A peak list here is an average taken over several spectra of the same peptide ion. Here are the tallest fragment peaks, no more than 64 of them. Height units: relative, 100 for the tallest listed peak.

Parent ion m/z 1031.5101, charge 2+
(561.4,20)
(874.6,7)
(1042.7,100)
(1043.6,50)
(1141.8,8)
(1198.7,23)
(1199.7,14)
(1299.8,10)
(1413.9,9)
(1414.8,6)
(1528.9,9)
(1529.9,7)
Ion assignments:
  561.4 y5
  874.6 y8
  1042.7 y10
  1141.8 y11
  1198.7 y12
  1299.8 y13
  1413.9 y14
  1528.9 y15
  1043.6 y10 13C
  1199.7 y12 13C
  1414.8 y14 13C
  1529.9 y15 13C
Ranking:
- C(cam)ILM(ox)DNTGVPAVVDLAAMR	fairly confident
Calculated monoisotopic mass: 2061.0057 Da
Explained intensity: 100%

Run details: The sample was obtained from Zea mays. MS/MS fragmentation: HCD. Fragment masses are of low resolution, good to about 0.5 m/z.